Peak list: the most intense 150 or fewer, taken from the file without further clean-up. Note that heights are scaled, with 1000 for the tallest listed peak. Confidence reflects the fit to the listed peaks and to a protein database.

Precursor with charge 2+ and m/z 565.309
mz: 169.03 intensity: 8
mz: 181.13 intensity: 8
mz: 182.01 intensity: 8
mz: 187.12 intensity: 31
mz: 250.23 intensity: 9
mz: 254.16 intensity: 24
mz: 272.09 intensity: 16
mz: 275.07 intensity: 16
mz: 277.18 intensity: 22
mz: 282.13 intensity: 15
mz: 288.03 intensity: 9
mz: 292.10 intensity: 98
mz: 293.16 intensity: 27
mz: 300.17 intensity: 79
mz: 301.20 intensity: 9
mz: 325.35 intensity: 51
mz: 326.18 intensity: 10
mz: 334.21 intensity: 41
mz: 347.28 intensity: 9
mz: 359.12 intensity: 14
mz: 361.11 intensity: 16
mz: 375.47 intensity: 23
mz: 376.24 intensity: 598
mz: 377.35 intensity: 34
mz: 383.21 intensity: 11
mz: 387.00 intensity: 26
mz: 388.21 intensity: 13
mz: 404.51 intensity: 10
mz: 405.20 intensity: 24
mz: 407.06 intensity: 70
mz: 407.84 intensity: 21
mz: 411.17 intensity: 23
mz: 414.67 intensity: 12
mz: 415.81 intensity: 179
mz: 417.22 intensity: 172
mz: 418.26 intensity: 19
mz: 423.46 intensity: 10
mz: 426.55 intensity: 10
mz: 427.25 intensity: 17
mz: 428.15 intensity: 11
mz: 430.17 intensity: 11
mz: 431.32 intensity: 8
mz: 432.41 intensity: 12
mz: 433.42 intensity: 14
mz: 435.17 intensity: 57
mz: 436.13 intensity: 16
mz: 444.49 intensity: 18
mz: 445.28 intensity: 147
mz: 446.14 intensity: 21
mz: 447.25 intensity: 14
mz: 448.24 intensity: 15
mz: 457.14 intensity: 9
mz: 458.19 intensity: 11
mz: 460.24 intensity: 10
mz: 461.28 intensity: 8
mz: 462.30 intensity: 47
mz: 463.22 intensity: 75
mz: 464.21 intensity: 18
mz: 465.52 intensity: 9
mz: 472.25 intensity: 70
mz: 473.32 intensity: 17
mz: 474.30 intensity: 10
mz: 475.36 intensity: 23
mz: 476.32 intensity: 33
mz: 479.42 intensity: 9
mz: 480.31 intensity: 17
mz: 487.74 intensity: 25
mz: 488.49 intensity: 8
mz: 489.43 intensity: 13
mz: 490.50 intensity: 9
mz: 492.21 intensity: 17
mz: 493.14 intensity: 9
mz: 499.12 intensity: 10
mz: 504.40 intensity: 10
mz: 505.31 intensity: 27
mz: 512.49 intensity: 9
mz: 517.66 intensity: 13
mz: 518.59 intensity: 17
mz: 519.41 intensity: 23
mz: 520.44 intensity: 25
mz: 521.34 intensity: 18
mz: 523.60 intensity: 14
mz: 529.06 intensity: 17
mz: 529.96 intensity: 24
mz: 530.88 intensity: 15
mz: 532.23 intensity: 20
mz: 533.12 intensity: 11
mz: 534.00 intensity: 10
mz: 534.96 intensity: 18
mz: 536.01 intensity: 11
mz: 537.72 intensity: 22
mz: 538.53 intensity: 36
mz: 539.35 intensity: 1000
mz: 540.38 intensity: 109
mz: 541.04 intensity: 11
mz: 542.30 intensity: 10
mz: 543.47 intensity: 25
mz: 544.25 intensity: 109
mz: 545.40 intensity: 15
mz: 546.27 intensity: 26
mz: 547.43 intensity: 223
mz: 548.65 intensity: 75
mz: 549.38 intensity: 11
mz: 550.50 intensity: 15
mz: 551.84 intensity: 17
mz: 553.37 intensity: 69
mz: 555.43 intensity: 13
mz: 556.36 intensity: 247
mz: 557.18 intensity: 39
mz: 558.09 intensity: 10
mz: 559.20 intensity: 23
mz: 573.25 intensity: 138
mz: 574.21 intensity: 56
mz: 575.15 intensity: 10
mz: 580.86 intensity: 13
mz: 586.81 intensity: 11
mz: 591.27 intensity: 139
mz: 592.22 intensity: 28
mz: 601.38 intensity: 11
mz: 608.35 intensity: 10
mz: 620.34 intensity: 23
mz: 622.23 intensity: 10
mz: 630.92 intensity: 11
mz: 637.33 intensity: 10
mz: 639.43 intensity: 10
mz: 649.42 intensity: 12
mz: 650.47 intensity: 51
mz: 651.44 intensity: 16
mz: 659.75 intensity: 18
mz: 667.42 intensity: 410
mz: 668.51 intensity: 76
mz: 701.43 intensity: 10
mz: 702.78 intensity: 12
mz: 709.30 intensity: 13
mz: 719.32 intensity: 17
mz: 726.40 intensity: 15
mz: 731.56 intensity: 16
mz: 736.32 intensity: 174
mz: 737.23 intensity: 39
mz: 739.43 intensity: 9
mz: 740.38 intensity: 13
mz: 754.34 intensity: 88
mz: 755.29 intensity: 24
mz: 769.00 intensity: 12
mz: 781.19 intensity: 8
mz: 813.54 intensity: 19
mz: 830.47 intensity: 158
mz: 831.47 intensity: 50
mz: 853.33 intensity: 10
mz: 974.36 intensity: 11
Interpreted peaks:
m/z 187.12: b2
m/z 300.17: b3
m/z 376.24: y1
m/z 377.35: y1 isotope
m/z 415.81: y4 2+
m/z 445.28: b4-H2O
m/z 446.14: b4-H2O isotope
m/z 463.22: b4
m/z 464.21: b4 isotope
m/z 472.25: y5 2+
m/z 539.35: y2
m/z 540.38: y2 isotope
m/z 556.36: prec-H2O 2+
m/z 573.25: b5-H2O
m/z 591.27: b5
m/z 592.22: b5 isotope
m/z 650.47: y3-NH3
m/z 651.44: y3-NH3 isotope
m/z 667.42: y3
m/z 668.51: y3 isotope
m/z 736.32: b6-H2O
m/z 754.34: b6
m/z 755.29: b6 isotope
m/z 830.47: y4
m/z 831.47: y4 isotope
Shortlist:
  EGLYQYK(+229.16) - very strong
Theoretical neutral mass: 1128.6018 Da
Explained intensity: 59%
Organism: Homo sapiens
Order taken from the database: E1-G2

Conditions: The origin of the sample is Homo sapiens. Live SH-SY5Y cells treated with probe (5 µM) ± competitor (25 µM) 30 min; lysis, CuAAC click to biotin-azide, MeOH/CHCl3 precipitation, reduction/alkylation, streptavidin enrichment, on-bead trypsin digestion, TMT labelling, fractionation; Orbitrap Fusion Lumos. Sample details: strain: SH-SY5Y; material: cell lysate; extract: streptavidin enrichment of probe-labelled proteins. Proteolysis was carried out with trypsin. Fragmentation by CID; spectra measured on Orbitrap Fusion Lumos. Fragment m/z values are accurate only to about 0.5.